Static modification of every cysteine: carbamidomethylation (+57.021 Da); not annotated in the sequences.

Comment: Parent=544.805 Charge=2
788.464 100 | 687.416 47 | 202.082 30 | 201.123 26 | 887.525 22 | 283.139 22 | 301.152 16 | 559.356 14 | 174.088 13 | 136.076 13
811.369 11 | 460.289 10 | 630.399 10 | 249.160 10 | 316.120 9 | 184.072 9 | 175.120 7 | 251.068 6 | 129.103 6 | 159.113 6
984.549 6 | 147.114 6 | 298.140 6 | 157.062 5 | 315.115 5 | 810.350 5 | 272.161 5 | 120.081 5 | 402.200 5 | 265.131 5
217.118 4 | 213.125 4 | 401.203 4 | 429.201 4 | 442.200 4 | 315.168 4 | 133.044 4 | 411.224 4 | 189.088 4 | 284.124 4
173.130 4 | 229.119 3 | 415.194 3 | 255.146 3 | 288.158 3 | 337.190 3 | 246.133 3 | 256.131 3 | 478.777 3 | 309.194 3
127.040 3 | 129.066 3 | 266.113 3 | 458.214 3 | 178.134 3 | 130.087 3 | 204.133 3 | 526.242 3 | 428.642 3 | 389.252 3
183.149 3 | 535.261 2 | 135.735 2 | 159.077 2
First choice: NSVTGAVATIR, probability 99%
Monoisotopic mass: 1087.5986 Da; Share of listed intensity explained: 66%; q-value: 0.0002; From protein: DNA, SC103 (AO090103000376, Q2TY64); Residues: 685-695; Protein's organism: Aspergillus oryzae
Explained peaks: 788.46 = y8 | 687.42 = y7 | 202.08 = b2 | 201.12 = internal VT | 887.53 = y9 | 283.14 = b3-H2O | 301.15 = b3 | 559.36 = y5 | 174.09 = a2 | 460.29 = y4 | 630.40 = y6 | 184.07 = b2-H2O | 175.12 = y1 | 272.16 = internal VAT | 402.20 = b4 | 442.20 = b5-NH3 | 284.12 = b3-NH3 | 173.13 = internal VT-CO | 288.16 = internal SVT | 478.78 = y10-H2O 2+ | 129.07 = internal GA | 389.25 = y3 | 159.08 = internal TG

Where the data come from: Organisms in this study: Lathyrus oleraceus and Aspergillus oryzae RIB40. Experimental condition: material: aqueous extract of colonized pea; time: 7 days; medium: whole yellow pea (solid-state fermentation). Digestion: trypsin. Tandem mass spectra were obtained on Orbitrap Exploris 480.